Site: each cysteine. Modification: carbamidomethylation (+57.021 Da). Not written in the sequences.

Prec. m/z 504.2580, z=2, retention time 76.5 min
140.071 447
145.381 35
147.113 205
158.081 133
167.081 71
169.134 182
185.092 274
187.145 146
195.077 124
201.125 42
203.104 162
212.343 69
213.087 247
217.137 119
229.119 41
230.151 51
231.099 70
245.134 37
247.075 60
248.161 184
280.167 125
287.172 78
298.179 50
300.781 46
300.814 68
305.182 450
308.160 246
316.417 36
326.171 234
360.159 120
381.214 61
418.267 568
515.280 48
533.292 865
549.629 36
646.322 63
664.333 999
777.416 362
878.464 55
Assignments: y1 +K 147.113, y2 +T 248.161, y3 +G 305.182, y4 +L 418.267, y5 +D 533.292, y6 +M 664.333, y7 +L 777.416, y8 +T 878.464, b2 +ET 231.099, y2-H2O 230.151, y3-H2O 287.172, y4-NH3^2 201.125, y5-H2O 515.280, y6-H2O 646.322, b2-H2O 213.087, b3-H2O 326.171, a2 203.104, int. LM-CO 217.137, int. DL 229.119, int. LM 245.134, int. MD 247.075, int. LMD 360.159
Sequences that fit:
1. ETLMDLGTK (99%)
PTMs: none; Calculated monoisotopic mass: 1006.5005 Da; Matched intensity: 70%; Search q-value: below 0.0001; Protein: Carbamoyl-phosphate synthase [ammonia], mitochondrial (Cps1, P07756); Precursor neutral mass: 1006.501 Da

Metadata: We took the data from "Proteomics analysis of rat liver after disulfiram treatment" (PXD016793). This one is from Rattus norvegicus. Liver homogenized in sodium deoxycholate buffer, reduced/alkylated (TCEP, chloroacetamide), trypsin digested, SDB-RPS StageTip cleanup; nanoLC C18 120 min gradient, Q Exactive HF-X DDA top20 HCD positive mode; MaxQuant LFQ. The sample: strain: Sprague-Dawley; material: liver; treatment: none (standard diet alone); dose: 0 mg/kg body weight; medium: standard diet; time: 12 weeks. For digestion, trypsin was used. Fragmentation mode: HCD.